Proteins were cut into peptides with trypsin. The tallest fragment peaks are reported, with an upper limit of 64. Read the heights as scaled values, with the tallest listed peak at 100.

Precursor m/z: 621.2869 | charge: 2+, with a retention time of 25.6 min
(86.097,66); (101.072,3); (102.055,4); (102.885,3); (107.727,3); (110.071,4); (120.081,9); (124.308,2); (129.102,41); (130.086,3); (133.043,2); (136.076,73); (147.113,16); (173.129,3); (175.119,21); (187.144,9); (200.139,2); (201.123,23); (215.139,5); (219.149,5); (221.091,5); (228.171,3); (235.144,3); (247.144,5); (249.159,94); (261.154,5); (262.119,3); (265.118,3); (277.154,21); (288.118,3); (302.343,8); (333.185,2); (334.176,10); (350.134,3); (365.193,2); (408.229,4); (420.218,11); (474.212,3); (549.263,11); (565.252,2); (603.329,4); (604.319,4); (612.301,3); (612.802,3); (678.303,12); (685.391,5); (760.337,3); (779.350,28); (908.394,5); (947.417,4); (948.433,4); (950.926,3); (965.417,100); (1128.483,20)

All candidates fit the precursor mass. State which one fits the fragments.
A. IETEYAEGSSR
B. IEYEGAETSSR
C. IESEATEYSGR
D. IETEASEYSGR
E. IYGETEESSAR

Answer: E, IYGETEESSAR. b and y ions that find a matching peak: 2 for A, 2 for B, 3 for C, 3 for D and 11 for E.

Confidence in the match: 99%
Assignments:
  175.119 y1
  333.185 y3
  420.218 y4
  549.263 y5
  678.303 y6
  779.350 y7
  908.394 y8
  965.417 y9
  1128.483 y10
  277.154 b2
  334.176 b3
  474.212 y9-H2O 2+
  249.159 a2
  221.091 internal-YG
  288.118 internal-GET
  350.134 internal-YGE
  86.097 Imm-L/I
  102.055 Imm-E
  136.076 Imm-Y